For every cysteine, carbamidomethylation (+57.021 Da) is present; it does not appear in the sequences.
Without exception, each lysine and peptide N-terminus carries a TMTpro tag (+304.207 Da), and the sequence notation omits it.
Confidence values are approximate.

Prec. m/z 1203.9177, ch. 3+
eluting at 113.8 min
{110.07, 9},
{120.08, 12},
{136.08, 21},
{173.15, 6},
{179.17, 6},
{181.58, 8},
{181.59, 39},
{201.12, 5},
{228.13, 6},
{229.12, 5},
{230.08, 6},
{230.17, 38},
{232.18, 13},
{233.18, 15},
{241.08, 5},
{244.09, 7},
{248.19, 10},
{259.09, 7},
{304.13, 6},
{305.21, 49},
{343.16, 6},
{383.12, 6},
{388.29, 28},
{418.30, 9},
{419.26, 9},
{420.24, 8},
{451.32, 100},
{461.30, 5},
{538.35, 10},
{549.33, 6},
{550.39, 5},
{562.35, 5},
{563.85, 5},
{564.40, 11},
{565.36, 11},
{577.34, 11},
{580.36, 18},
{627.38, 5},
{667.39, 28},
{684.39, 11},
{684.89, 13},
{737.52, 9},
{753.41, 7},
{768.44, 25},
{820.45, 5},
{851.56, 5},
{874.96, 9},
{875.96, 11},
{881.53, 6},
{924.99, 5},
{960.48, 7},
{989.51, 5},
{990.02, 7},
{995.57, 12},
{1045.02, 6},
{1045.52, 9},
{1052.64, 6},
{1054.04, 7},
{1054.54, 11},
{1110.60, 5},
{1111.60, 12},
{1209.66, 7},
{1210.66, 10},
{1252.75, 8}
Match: KNSNTVDS[Phospho]S[Phospho]ENVEEVVDNLTSEK (confident, 99%)
Mods: phosphorylation on S8 and phosphorylation on S9 | Mass error: -0.1 ppm | Intensity explained: 45% | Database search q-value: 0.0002 | Source protein: KS1 protein (PF3D7_1441100, Q8IL59) | Protein positions: 5-27 | Neutral mass: 3608.731 Da | Stretches of unproven order: S3-N4, S8-V15
Assigned peaks: [(305.21, "cleaved tag"), (343.16, "ENV internal"), (451.32, "y1"), (562.35, "y2-H2O"), (577.34, "b5++"), (580.36, "y2"), (667.39, "y3"), (684.39, "b7++"), (684.89, "b7++ isotope"), (737.52, "b1"), (768.44, "y4"), (851.56, "b2"), (881.53, "y5"), (989.51, "y15-H3PO4++"), (990.02, "y15-H3PO4++ isotope"), (995.57, "y6"), (1052.64, "b4"), (1110.60, "y7"), (1209.66, "y8"), (1210.66, "y8 isotope"), (1252.75, "b6")]

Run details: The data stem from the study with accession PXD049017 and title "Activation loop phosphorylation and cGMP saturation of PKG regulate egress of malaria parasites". In terms of species, the sample is from Plasmodium falciparum 3D7. Experimental condition: strain: 3D7; material: schizonts; treatment: compound 2 for 2 h then washout for 15 min; extract: phosphopeptides (SMOAC TiO2 and Fe-NTA), high pH reversed-phase fraction; tmt mix: PKG-GFP control, pkg T695A and pkg T695E lines (rapamycin treated), 3 biological x 2 technical replicates; fraction: 4. enzyme=trypsin. The mass spectrometer used was Orbitrap Eclipse, with HCD as the fragmentation method.